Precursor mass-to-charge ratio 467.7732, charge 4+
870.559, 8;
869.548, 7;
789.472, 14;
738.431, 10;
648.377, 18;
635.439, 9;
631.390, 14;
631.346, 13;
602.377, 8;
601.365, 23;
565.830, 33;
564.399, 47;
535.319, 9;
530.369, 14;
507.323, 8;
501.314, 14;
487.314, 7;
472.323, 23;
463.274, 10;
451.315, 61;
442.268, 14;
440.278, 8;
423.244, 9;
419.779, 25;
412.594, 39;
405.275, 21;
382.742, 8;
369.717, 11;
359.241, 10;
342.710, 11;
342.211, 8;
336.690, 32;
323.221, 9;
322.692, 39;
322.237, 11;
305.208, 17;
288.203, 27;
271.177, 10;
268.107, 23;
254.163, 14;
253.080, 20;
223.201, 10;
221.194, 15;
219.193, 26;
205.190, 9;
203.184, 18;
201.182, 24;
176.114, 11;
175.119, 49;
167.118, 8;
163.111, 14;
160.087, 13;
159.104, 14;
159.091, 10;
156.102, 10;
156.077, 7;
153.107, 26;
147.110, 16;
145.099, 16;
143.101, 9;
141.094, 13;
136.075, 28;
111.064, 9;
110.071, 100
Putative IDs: {"(+304.21)-TK(+304.21)YEHELALR": "very strong, 99%"}
PTMs: an iTRAQ 8-plex tag on the N-terminus and an iTRAQ 8-plex tag on K2; Elemental formula: C70[13C]14H138N22[15N]2O23; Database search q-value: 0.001; Protein match: Keratin, type I cytoskeletal 16 (KRT16, P08779); Location: 204-213; Precursor neutral mass: 1867.064 Da
Matched peaks:
- 110.071: imm H
- 136.075: imm Y
- 175.119: y1
- 271.177: y2-NH3
- 288.203: y2
- 342.211: y3-NH3
- 359.241: y3
- 369.717: y6++
- 419.779: b2++
- 423.244: b5+++
- 463.274: prec-H2O++++
- 472.323: y4
- 501.314: b3++
- 565.830: b4++
- 601.365: y5
- 738.431: y6

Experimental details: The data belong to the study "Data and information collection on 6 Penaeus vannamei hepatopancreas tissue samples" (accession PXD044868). The biological source of the sample is Penaeus vannamei. Digestion protease: trypsin. Which instrument? Q Exactive HF.